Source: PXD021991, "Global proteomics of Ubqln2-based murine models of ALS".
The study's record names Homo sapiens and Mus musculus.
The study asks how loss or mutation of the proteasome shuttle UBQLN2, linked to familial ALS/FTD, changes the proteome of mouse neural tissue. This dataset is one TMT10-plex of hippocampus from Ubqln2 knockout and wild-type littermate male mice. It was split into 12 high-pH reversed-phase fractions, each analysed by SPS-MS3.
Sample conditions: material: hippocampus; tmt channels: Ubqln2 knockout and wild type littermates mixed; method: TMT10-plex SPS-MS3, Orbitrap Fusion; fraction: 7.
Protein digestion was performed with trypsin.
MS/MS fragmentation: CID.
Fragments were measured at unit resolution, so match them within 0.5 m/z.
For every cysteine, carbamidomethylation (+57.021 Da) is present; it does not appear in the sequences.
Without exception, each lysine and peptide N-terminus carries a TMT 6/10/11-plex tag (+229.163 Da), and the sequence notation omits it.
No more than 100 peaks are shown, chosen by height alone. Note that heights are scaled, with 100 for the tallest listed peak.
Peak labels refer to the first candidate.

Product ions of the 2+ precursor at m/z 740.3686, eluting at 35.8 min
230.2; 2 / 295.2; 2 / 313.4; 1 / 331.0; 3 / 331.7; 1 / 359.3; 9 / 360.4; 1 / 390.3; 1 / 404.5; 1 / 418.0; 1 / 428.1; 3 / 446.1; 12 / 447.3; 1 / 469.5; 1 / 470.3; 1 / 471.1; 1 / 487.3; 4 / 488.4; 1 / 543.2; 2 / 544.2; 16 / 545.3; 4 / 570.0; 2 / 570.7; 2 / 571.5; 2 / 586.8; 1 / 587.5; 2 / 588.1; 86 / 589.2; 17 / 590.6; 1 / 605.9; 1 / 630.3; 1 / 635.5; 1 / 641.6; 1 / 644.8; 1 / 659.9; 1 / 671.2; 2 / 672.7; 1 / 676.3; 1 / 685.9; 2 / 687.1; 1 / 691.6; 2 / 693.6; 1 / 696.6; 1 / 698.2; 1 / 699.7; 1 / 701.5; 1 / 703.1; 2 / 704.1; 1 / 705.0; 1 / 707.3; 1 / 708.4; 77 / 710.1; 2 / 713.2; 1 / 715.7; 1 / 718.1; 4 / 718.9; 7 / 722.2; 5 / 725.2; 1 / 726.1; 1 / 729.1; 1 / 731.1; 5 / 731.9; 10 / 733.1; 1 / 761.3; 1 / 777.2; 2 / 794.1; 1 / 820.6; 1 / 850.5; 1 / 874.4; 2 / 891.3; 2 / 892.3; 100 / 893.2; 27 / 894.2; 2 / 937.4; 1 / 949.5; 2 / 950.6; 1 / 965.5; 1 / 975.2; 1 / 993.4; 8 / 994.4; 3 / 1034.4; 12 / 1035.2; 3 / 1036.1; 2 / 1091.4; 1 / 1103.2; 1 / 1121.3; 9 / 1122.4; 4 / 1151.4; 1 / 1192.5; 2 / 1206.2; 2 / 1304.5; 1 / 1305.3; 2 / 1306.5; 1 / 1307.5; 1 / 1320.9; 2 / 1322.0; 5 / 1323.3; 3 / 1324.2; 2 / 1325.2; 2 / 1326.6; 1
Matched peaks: 487.3: y4; 588.1: y5 +T; 1034.4: y9; 1121.3: y10 +S; 359.3: b1 +E; 446.1: b2 +S; 777.2: b5 +PSF; 892.3: b6 +D; 993.4: b7 +T; 570.0: y5-H2O; 428.1: b2-H2O; 331.0: a1; 360.4: b1 iso1; 488.4: y4 iso1; 589.2: y5 iso1; 893.2: b6 iso1; 994.4: b7 iso1; 1035.2: y9 iso1; 1122.4: y10 iso1
Best candidate: ESPSFDTPSQR
How sure: 99%
Theoretical neutral mass: 1478.7204 Da
Explained intensity: 57%
Precursor neutral mass: 1478.723 Da
Stretches of unproven order: P3-F5, P8-R11